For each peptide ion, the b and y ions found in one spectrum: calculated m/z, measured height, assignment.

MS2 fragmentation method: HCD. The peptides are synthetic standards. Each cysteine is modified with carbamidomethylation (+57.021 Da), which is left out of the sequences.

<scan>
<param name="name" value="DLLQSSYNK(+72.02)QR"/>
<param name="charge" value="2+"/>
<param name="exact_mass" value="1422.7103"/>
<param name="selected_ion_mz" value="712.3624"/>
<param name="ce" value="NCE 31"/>
<MZ>175.119 229.118 303.178 342.202 390.704 434.220 470.261 477.736 503.294 541.765 557.293 561.277 598.307 617.337 644.325 654.849 780.400 867.432 921.431 954.464 1082.522 1121.547 1195.607</MZ>
<intensity>0.171 0.834 0.117 0.189 0.004 0.018 0.038 0.008 0.084 0.011 0.028 0.001 0.020 0.199 0.003 0.007 0.204 0.372 0.002 1.000 0.479 0.008 0.074</intensity>
<label>"y1" "b2" "y2" "b3" "y5²⁺" "y6²⁺" "b4" "y7²⁺" "y3" "y8²⁺" "b5" "b9²⁺" "y9²⁺" "y4" "b6" "y10²⁺" "y5" "y6" "b8" "y7" "y8" "b9" "y9"</label>
</scan>

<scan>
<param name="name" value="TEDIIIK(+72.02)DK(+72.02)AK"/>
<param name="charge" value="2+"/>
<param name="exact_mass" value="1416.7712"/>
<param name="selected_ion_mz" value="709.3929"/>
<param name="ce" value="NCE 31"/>
<MZ>147.113 218.150 231.098 346.124 418.266 423.750 443.250 459.209 500.763 533.293 536.834 572.293 600.822 685.377 733.409 846.493 885.493 959.577 1072.661 1187.688 1200.636 1316.731</MZ>
<intensity>0.104 0.150 0.392 1.000 0.191 0.024 0.025 0.295 0.008 0.259 0.004 0.136 0.002 0.019 0.469 0.696 0.014 0.478 0.110 0.152 0.005 0.003</intensity>
<label>"y1" "y2" "b2" "b3" "y3" "y6²⁺" "b7²⁺" "b4" "b8²⁺" "y4" "y8²⁺" "b5" "b9²⁺" "b6" "y5" "y6" "b7" "y7" "y8" "y9" "b9" "y10"</label>
</scan>

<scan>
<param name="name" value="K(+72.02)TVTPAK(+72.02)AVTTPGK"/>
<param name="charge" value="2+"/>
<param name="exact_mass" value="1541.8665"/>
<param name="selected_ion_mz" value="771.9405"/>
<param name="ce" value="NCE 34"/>
<MZ>147.113 204.134 301.187 302.171 401.239 402.235 435.750 471.269 502.287 503.282 521.301 571.824 599.340 602.351 621.359 670.377 671.882 673.388 870.493 873.504 941.530 944.541 1041.594 1142.642 1241.710 1242.694 1342.758</MZ>
<intensity>0.046 0.081 0.647 0.554 0.349 0.171 0.015 0.018 0.160 0.203 0.167 0.044 0.010 0.131 0.027 0.029 0.008 0.151 0.015 0.118 0.034 0.076 1.000 0.402 0.281 0.149 0.095</intensity>
<label>"y1" "y2" "y3" "b2" "b3" "y4" "b7²⁺" "b8²⁺" "b4" "y5" "y10²⁺" "y11²⁺" "b5" "y6" "y12²⁺" "b6" "y13²⁺" "y7" "b7" "y8" "b8" "y9" "y10" "y11" "y12" "b11" "y13"</label>
</scan>

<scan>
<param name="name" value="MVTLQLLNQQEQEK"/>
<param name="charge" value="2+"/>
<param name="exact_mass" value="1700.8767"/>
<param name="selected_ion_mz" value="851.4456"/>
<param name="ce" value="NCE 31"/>
<MZ>147.113 231.116 276.155 332.164 404.214 533.257 565.296 573.307 629.325 661.315 686.391 736.391 789.374 799.475 903.417 1016.501 1041.576 1129.585 1257.643 1370.727 1471.775</MZ>
<intensity>0.647 0.896 0.362 1.000 0.352 0.308 0.064 0.265 0.070 0.369 0.187 0.229 0.416 0.092 0.991 0.803 0.012 0.514 0.249 0.293 0.166</intensity>
<label>"y1" "b2" "y2" "b3" "y3" "y4" "y9²⁺" "b5" "y10²⁺" "y5" "b6" "y12²⁺" "y6" "b7" "y7" "y8" "b9" "y9" "y10" "y11" "y12"</label>
</scan>

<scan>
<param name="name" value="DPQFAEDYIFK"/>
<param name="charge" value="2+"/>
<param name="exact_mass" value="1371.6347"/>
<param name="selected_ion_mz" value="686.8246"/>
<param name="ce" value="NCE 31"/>
<MZ>147.113 213.087 294.181 341.146 407.265 443.221 488.214 559.251 570.329 580.785 629.311 685.356 688.294 803.321 814.398 885.435 966.384 1032.504 1079.468 1160.562 1226.536 1257.615</MZ>
<intensity>0.525 0.607 1.000 0.551 0.258 0.054 0.225 0.167 0.378 0.010 0.160 0.270 0.046 0.027 0.282 0.737 0.077 0.805 0.014 0.138 0.003 0.003</intensity>
<label>"y1" "b2" "y2" "b3" "y3" "y7²⁺" "b4" "b5" "y4" "y9²⁺" "y10²⁺" "y5" "b6" "b7" "y6" "y7" "b8" "y8" "b9" "y9" "b10" "y10"</label>
</scan>

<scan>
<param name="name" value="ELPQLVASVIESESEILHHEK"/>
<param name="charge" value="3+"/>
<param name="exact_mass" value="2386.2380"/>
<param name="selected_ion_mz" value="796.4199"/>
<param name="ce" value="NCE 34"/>
<MZ>147.113 243.134 276.155 413.214 453.246 496.762 550.273 581.329 604.799 663.357 669.320 725.862 775.396 776.441 818.912 854.431 903.965 905.484 960.507 992.516 1024.537 1073.063 1121.559 1208.591 1337.633 1450.717 1549.786 1636.818 1707.855</MZ>
<intensity>0.241 0.342 0.208 0.718 0.084 0.092 0.679 0.131 0.204 0.478 0.231 0.327 0.076 0.297 0.284 0.503 0.477 0.349 0.548 0.502 0.190 0.204 0.263 0.917 1.000 0.792 0.112 0.232 0.250</intensity>
<label>"y1" "b2" "y2" "y3" "y7²⁺" "y8²⁺" "y4" "b5" "y10²⁺" "y5" "y11²⁺" "y12²⁺" "y13²⁺" "y6" "y14²⁺" "y15²⁺" "y16²⁺" "y7" "y17²⁺" "y8" "y18²⁺" "y19²⁺" "y9" "y10" "y11" "y12" "y13" "y14" "y15"</label>
</scan>